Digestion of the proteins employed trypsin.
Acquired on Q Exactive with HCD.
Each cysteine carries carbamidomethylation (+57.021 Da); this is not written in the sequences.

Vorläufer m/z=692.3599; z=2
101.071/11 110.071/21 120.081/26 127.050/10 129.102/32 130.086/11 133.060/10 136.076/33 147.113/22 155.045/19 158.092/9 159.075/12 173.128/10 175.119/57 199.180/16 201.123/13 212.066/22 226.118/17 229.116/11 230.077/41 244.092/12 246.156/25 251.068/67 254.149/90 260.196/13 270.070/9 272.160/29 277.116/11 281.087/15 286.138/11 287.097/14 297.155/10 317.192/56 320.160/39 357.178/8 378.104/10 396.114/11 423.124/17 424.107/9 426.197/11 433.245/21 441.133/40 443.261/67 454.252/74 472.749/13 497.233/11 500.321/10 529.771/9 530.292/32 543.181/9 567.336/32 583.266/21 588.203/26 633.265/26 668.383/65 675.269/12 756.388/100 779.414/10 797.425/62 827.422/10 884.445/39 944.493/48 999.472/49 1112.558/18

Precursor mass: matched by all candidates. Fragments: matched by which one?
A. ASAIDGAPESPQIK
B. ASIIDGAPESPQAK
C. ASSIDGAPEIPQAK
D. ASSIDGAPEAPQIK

(B)

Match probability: 0.99
Fragment annotation: 101.07: Q immonium; 129.10: y_1-H2O; 130.09: y_1-NH3; 147.11: y_1; 159.08: b_2; 201.12: y_2-NH3; 226.12: internal-GAP; 244.09: internal-DGA; 254.15: b_3-H2O; 272.16: b_3; 286.14: internal-IDG; 297.16: internal-PQA; 357.18: internal-IDGA; 443.26: y_4; 530.29: y_5; 756.39: y_7; 827.42: y_8; 884.45: y_9; 999.47: y_10; 1112.56: y_11